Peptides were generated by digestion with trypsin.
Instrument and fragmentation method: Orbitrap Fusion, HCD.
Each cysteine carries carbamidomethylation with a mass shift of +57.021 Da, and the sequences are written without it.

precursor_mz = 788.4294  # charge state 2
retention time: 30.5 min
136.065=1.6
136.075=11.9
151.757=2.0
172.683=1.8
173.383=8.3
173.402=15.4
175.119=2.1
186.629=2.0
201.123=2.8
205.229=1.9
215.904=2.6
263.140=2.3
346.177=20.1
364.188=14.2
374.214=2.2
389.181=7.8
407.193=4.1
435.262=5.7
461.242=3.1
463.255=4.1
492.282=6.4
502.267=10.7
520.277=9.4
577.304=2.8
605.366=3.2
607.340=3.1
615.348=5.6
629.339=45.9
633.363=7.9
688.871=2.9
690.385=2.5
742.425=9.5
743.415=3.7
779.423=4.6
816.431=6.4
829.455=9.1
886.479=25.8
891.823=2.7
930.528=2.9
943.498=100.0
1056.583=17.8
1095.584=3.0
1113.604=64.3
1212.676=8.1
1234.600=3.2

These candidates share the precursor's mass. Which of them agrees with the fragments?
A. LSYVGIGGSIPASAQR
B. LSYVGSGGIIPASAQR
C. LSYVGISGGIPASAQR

Choice A, LSYVGIGGSIPASAQR.

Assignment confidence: 99%
What each peak is: 136.08 = Imm-Y, 175.12 = y1, 201.12 = b2, 263.14 = int. YV, 346.18 = b3-H2O, 364.19 = b3, 374.21 = y3, 407.19 = int. SYVG, 435.26 = a4, 461.24 = y4, 463.26 = b4, 492.28 = a5, 502.27 = b5-H2O, 520.28 = b5, 605.37 = a6, 615.35 = b6-H2O, 629.34 = y6, 633.36 = b6, 690.39 = b7, 742.43 = y7, 779.42 = parent-H2O(2+), 816.43 = b9-H2O, 829.46 = y8, 886.48 = y9, 943.50 = y10, 1056.58 = y11, 1095.58 = y12-H2O, 1113.60 = y12, 1212.68 = y13